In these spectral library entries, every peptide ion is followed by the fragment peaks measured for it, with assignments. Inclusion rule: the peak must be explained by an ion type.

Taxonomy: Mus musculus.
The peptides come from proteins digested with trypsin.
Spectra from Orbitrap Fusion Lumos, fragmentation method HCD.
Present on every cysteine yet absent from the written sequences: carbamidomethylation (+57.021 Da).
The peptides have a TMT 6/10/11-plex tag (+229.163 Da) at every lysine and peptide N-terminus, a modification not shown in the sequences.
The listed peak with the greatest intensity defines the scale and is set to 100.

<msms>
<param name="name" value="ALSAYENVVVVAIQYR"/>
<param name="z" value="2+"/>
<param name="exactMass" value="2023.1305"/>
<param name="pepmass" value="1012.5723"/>
<masses>136.0757 175.1190 230.1705 273.2130 301.2080 386.2973 414.2929 473.3291 501.3250 572.3623 735.4265 864.4691 947.5677 948.5754 978.5129 1077.5837 1160.6860 1161.6841 1176.6516 1289.7269</masses>
<heights>15 20 100 20 51 15 29 12 31 23 12 17 10 12 33 22 10 11 10 15</heights>
<label>"Y immonium" "y1" "tag ion" "a1" "b1" "a2" "b2" "a3" "b3" "b4" "b5" "b6" "y8" "y8 iso1" "b7" "b8" "y10" "y10 iso1" "b9" "y11"</label>
</msms>
P(correct): 99%

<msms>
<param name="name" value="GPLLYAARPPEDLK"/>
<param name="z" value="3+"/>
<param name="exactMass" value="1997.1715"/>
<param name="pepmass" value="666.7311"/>
<masses>136.0756 230.1700 287.1917 376.2757 439.1824 464.2711 469.3335 489.3597 497.3285 536.3291 582.4175 604.3863 610.4121 755.4161 773.4752 830.4815 844.5129 856.5002 915.5477 927.5333 1054.6228</masses>
<heights>24 87 29 55 18 39 18 99 38 30 16 19 81 71 44 45 32 30 18 100 31</heights>
<label>"Y immonium" "tag ion" "b1" "y1" "internal-PPED" "y6²⁺" "a3" "y2" "b3" "b8²⁺" "a4" "y3" "b4" "b12²⁺" "b5" "y5" "b6" "y13²⁺" "b7" "y6" "b8-NH3"</label>
</msms>
P(correct): 99%